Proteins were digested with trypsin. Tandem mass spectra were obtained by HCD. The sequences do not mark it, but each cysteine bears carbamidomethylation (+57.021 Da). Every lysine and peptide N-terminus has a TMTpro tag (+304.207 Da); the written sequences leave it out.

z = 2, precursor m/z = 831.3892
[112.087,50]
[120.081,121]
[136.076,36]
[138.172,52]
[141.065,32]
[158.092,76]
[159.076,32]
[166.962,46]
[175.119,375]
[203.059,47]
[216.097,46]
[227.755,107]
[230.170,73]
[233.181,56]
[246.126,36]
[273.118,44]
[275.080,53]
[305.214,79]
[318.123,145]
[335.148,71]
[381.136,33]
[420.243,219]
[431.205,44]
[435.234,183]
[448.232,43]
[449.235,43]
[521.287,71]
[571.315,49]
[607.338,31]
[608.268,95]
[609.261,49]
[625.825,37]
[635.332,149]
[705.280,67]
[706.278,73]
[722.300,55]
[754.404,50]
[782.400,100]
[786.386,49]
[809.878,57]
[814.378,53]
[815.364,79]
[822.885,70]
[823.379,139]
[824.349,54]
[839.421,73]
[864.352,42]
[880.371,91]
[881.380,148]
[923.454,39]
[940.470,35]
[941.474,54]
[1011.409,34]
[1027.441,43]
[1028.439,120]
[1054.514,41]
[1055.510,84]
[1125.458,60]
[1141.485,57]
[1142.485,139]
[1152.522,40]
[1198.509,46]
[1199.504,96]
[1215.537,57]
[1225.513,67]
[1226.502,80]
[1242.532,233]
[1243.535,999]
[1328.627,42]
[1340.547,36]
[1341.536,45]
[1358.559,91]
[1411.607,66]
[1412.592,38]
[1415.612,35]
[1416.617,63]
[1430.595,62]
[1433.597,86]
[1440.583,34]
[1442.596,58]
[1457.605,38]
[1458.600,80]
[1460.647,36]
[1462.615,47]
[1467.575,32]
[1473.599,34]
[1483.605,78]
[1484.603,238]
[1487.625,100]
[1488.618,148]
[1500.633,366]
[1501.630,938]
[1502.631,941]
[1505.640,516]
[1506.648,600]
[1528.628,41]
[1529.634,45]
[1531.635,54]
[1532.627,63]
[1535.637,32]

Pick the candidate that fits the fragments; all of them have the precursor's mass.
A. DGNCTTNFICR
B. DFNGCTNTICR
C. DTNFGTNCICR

DTNFGTNCICR, choice C. Matched b and y ions: 5 for A, 5 for B and 16 for C.

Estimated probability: 99%
Peak assignments:
175.119,y1
1242.532,y10
420.243,b1
635.332,b3
318.123,y2-NH3
120.081,imm F
782.400,b4
608.268,y4
880.371,y7
305.214,intact tag
158.092,y1-NH3
839.421,b5
335.148,y2
521.287,b2
822.885,precursor-NH3^2
705.280,y5-NH3
1225.513,y10-NH3
1141.485,y9
722.300,y5
112.087,imm R-NH3
754.404,a4
273.118,int. GTN
431.205,y3-NH3
448.232,y3
1027.441,y8
1054.514,b7
923.454,b6-NH3
940.470,b6
607.338,a3